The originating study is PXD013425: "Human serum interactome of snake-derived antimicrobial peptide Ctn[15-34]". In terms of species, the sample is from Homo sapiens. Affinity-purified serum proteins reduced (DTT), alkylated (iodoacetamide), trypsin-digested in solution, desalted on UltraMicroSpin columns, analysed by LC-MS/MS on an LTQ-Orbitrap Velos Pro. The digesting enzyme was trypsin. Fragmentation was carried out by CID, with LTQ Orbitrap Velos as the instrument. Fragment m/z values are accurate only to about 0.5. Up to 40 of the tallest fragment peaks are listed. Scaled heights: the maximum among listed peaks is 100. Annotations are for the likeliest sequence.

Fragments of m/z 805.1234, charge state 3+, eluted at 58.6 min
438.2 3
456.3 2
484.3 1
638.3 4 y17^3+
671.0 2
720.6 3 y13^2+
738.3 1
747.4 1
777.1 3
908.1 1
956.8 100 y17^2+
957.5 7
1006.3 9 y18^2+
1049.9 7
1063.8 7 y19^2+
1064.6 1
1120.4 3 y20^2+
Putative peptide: SSLS[+27.9949]VPYVIVPLKTGLQEVEVK (0.25) / S[+27.9949]SLSVPYVIVPLKTGLQEVEVK (0.05) / SS[+27.9949]LSVPYVIVPLKTGLQEVEVK (0.05)
Measured neutral mass: 2412.348 Da